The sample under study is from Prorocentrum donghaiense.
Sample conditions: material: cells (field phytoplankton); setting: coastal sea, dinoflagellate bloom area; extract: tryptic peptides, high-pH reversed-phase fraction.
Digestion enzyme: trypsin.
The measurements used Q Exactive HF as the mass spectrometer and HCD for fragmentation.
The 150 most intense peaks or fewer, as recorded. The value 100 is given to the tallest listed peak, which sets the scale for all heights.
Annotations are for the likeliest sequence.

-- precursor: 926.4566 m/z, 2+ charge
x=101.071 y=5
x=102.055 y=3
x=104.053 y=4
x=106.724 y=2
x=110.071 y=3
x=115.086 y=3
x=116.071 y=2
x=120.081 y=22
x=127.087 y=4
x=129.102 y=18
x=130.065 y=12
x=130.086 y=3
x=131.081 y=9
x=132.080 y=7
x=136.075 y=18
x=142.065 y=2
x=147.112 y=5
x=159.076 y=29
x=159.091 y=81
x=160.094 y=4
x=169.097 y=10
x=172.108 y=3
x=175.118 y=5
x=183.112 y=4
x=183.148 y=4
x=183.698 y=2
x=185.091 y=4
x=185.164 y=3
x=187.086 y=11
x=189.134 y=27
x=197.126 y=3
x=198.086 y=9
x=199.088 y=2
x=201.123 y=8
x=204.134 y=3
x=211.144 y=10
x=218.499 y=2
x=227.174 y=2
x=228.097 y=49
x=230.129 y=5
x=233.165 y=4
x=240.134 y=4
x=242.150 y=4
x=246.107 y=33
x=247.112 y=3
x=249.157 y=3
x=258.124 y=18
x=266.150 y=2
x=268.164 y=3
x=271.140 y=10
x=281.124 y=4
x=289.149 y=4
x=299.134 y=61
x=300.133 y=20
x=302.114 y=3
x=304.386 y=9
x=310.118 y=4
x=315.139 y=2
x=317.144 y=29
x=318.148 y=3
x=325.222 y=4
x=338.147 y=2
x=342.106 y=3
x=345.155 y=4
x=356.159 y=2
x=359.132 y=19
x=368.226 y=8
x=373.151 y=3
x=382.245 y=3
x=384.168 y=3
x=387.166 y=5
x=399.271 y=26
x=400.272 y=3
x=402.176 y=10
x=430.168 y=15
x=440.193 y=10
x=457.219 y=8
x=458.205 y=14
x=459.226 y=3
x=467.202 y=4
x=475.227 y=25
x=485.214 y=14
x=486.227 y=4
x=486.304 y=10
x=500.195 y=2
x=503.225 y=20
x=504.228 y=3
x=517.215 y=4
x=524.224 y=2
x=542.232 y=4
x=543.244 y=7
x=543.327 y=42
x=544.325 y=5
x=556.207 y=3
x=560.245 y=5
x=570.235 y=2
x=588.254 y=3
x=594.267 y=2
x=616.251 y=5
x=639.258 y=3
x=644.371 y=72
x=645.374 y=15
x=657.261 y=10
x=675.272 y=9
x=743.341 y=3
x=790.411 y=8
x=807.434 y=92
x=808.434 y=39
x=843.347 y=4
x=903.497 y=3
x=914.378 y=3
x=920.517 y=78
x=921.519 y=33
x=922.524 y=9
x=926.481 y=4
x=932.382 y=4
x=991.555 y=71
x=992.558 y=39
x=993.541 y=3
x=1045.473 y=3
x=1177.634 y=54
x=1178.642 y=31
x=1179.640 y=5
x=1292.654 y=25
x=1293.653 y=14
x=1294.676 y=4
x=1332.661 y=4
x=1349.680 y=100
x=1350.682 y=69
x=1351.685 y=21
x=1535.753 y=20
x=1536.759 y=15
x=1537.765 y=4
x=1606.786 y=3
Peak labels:
y12: 1349.680
y7: 807.434
W immonium: 159.091
y8: 920.517
y6: 644.371
y9: 991.555
y12 iso1: 1350.682
b4-H2O: 299.134
y10: 1177.634
b3-H2O: 228.097
y5: 543.327
y7 iso1: 808.434
y9 iso1: 992.558
b3: 246.107
y8 iso1: 921.519
y10 iso1: 1178.642
b4: 317.144
b2: 159.076
a5: 475.227
y11: 1292.654
y12 iso2: 1351.685
b5: 503.225
y13: 1535.753
int(WGD): 359.132
int(AW): 258.124
Y immonium: 136.075
y6 iso1: 645.374
int(AWGD): 430.168
y13 iso1: 1536.759
b5-H2O: 485.214
y11 iso1: 1293.653
int(GSAW): 402.176
int(PL): 211.144
b7-H2O: 657.261
b7: 675.272
y8 iso2: 922.524
a2: 131.081
y3-NH3: 368.226
y7-NH3: 790.411
b6: 560.245
y10 iso2: 1179.640
int(AW-CO): 230.129
y1: 175.118
W immonium iso1: 160.094
b8-H2O: 843.347
b6-H2O: 542.232
y12-NH3: 1332.661
a4: 289.149
int(SAW): 345.155
y13 iso2: 1537.765
int(PL-CO): 183.148
int(SP): 185.091
b9: 932.382
b9-H2O: 914.378
b10: 1045.473
b3 iso1: 247.112
y8-NH3: 903.497
int(DW): 302.114
y14: 1606.786
int(DWA): 373.151
b5 iso1: 504.228
b4 iso1: 318.148
Plausible peptides:
1. TGSAWGDWALYTASPLR: confident, 99%
Elemental formula: C85H122N22O25 | Calculated monoisotopic mass: 1850.8951 Da | Error: +1.9 ppm | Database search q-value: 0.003 | Precursor neutral mass: 1850.899 Da